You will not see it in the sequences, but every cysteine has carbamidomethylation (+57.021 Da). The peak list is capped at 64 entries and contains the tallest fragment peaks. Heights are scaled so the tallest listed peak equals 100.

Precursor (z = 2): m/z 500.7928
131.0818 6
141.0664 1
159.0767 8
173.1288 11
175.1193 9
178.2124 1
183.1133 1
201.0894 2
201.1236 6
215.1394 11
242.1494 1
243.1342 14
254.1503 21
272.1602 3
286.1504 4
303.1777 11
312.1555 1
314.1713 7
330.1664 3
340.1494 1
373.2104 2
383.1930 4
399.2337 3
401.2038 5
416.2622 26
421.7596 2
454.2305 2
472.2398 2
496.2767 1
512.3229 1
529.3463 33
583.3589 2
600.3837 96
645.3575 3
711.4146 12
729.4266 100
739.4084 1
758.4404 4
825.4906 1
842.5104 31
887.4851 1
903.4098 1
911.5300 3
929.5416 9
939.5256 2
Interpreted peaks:
ion	m/z
y1 +R	175.12
y2 +Q	303.18
y3 +L	416.26
y4 +L	529.35
y5 +A	600.38
y6 +E	729.43
y7 +L	842.51
y7^2+	421.76
y8 +S	929.54
b2 +AS	159.08
b3 +L	272.16
b4 +E	401.20
b5 +A	472.24
y2-NH3	286.15
y3-NH3	399.23
y4-NH3	512.32
y5-NH3	583.36
y6-H2O	711.41
y7-NH3	825.49
y8-H2O	911.53
b2-H2O	141.07
b3-H2O	254.15
b4-H2O	383.19
b5-H2O	454.23
a2	131.08
a4	373.21
int. SL-CO	173.13
int. SL-H2O	183.11
int. EA	201.09
int. SL	201.12
int. LE-CO	215.14
int. LQ	242.15
int. LE	243.13
int. SLE-H2O	312.16
int. LEA	314.17
int. SLE	330.17
Best hit: ASLEALLQR
P(correct): 0.99
Mods: none
Monoisotopic mass: 999.5713 Da
Precursor error: -0.2 ppm
Share of listed intensity explained: 96%
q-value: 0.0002
Neutral mass: 999.571 Da
Residues whose order the peaks leave open: none

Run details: The study covers Spodoptera frugiperda and Trichoplusia ni. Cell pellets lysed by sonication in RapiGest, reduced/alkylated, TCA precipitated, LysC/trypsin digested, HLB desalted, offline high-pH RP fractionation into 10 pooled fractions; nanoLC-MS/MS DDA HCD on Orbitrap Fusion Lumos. The sample: strain: High Five; material: cells; extract: tryptic peptides, high pH reversed-phase prefractionated; method: MaxQuant Andromeda peak list, HCD FTMS. The proteins underwent trypsin digestion. Charge deconvolution was applied to those fragments whose charge was readable.